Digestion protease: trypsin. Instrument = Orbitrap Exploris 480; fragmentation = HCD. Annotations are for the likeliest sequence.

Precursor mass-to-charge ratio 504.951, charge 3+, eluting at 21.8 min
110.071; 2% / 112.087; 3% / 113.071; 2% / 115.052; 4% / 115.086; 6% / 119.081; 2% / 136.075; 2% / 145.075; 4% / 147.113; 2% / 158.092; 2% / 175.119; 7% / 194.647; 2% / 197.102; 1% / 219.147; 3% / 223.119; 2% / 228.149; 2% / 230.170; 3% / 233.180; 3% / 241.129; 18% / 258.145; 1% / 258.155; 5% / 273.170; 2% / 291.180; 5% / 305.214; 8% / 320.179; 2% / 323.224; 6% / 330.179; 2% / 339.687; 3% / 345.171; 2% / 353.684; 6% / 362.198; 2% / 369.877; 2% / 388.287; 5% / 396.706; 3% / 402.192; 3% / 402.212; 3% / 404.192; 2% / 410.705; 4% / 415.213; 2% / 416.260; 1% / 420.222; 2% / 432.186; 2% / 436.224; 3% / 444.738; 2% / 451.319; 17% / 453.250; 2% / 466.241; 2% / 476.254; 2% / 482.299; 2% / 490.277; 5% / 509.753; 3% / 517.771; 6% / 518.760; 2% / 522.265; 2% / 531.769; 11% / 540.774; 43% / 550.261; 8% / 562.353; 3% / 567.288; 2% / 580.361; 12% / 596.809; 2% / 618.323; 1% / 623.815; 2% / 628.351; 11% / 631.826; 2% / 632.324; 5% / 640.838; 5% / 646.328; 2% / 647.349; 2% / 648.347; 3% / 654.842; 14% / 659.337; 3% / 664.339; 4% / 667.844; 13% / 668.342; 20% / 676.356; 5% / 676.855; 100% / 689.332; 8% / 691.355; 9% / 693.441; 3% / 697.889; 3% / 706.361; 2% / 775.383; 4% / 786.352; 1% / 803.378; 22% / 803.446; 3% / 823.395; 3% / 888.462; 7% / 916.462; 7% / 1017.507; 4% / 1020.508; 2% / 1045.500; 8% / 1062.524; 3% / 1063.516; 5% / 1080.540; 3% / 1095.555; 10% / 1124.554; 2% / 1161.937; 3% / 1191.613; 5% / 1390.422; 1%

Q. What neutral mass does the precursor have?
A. 1511.831 Da, the result of (m/z minus 1.00728) times 3.

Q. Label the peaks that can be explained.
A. 451.319 = y1 | 580.361 = y2 | 693.441 = y3 | 482.299 = y5^2 | 628.351 = y7^2 | 258.155 = b2 | 550.261 = b4 | 706.361 = b5 | 353.684 = b5^2 | 410.705 = b6^2 | 1062.524 = b8 | 531.769 = b8^2 | 562.353 = y2-18 | 697.889 = y8-17^2 | 241.129 = b2-17 | 404.192 = b3-17 | 689.332 = b5-17 | 345.171 = b5-17^2 | 803.378 = b6-17 | 402.192 = b6-17^2 | 916.462 = b7-17 | 1045.500 = b8-17 | 522.265 = a4 | 112.087 = Imm-R-17 | 136.075 = Imm-Y | 305.214 = whole tag

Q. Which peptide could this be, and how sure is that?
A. {"TRYERNIEK(tmtpro)": "99%"}

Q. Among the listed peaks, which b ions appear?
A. b2, b4, b5, b6 and b8.